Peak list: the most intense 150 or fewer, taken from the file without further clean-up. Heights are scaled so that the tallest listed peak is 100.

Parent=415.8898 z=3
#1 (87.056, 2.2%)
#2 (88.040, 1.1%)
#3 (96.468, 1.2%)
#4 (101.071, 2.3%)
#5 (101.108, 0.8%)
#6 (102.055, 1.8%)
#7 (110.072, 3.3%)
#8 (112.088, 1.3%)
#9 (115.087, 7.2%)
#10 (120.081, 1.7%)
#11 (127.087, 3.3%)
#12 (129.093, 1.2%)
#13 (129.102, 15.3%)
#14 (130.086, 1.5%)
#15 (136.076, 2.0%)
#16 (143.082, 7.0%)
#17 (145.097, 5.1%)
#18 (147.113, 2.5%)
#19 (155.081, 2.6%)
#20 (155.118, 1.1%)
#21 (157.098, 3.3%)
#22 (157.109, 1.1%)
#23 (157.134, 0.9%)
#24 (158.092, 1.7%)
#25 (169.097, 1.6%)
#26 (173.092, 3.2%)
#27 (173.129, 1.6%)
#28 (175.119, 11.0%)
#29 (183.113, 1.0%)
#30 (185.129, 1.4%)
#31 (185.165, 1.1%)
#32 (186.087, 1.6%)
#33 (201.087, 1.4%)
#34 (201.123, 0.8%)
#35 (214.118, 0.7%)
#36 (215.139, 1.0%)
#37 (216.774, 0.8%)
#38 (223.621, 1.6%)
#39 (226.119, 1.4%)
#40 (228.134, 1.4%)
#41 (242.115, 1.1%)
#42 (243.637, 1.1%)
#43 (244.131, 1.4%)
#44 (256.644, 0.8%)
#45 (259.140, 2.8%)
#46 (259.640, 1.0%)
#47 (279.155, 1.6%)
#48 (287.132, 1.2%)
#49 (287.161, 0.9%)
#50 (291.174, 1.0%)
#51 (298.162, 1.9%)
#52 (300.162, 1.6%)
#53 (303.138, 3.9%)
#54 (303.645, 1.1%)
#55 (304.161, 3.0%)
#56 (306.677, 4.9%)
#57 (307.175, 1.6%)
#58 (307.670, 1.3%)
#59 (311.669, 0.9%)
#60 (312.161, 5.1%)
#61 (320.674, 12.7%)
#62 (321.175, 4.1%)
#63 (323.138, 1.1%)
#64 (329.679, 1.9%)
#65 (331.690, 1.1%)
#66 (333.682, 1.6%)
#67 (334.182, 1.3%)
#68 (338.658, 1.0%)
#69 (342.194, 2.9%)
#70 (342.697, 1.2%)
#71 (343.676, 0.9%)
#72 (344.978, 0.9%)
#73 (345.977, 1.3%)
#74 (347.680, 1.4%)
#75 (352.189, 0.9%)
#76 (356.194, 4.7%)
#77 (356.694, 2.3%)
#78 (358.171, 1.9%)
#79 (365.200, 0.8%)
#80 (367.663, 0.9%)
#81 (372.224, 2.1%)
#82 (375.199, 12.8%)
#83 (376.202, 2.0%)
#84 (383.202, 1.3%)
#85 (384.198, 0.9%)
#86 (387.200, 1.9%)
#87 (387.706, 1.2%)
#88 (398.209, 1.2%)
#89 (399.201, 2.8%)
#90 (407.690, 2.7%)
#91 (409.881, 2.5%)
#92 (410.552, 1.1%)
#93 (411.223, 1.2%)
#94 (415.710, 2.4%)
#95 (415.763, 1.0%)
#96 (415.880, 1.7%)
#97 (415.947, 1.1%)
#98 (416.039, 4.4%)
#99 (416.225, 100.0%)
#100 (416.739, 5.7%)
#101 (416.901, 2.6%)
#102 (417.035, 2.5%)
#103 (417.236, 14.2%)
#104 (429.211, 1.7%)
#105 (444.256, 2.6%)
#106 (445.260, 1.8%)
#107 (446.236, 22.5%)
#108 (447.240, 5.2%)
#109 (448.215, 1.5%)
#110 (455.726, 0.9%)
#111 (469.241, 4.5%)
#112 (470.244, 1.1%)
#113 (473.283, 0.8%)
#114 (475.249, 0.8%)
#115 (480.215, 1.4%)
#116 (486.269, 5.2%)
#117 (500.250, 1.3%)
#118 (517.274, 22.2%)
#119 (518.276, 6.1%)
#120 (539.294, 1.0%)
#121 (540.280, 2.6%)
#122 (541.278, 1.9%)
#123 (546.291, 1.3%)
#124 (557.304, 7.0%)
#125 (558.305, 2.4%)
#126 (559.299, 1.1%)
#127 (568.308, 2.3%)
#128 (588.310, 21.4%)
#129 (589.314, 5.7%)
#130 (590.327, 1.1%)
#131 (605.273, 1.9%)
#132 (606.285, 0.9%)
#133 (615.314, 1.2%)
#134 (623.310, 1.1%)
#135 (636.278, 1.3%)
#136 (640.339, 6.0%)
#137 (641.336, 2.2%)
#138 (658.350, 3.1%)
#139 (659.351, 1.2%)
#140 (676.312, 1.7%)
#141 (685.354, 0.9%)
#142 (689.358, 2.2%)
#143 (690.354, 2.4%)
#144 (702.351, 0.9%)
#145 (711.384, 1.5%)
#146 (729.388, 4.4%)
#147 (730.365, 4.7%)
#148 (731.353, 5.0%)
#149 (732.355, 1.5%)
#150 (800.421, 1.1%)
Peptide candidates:
* KTAANATAAAAER - 99%
Modified residues: none | Calculated mass: 1244.6473 Da | Precursor mass error: +0.2 ppm | Matched intensity: 46% | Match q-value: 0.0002 | Observed mass: 1244.648 Da | Order not shown by the fragments: K1-A4
Matched peaks: 175.12 y1 +R, 304.16 y2 +E, 375.20 y3 +A, 446.24 y4 +A, 223.62 y4 2+, 517.27 y5 +A, 259.14 y5 2+, 588.31 y6 +A, 689.36 y7 +T, 372.22 b4, 486.27 b5 +N, 243.64 b5 2+, 557.30 b6 +A, 279.16 b6 2+, 658.35 b7 +T, 329.68 b7 2+, 729.39 b8 +A, 365.20 b8 2+, 800.42 b9 +A, 157.11 y1-H2O, 158.09 y1-NH3, 287.13 y2-NH3, 358.17 y3-NH3, 429.21 y4-NH3, 500.25 y5-NH3, 469.24 b5-NH3, 539.29 b6-H2O, 540.28 b6-NH3, 640.34 b7-H2O, 320.67 b7-H2O 2+, 711.38 b8-H2O, 356.19 b8-H2O 2+, 101.11 a1, 409.88 prec-H2O 3+, 115.09 internal AA-CO, 143.08 internal AA, 145.10 internal TA-CO, 155.08 internal TA-H2O, 173.09 internal TA, 186.09 internal AN, 201.09 internal AE, 214.12 internal AAA, 226.12 internal TAA-H2O, 244.13 internal TAA, 87.06 immonium N, 102.06 immonium E, 112.09 immonium R-NH3, 259.64 y5 2+ M+1, 321.18 b7-H2O 2+ M+1, 356.69 b8-H2O 2+ M+1, 376.20 y3 M+1, 447.24 y4 M+1, 470.24 b5-NH3 M+1, 518.28 y5 M+1, 558.31 b6 M+1, 589.31 y6 M+1, 659.35 b7 M+1

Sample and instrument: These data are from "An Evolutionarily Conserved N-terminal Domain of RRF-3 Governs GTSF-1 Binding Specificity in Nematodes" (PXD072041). The study's record names Caenorhabditis briggsae and Pristionchus pacificus. The sample: material: whole animals (gravid adults); genotype: wild type; treatment: IgG control (rabbit IgG); time: adult; extract: immunoprecipitation. The enzyme used for digestion was trypsin. For these measurements the instrument was Q Exactive Plus and fragmentation was done by HCD.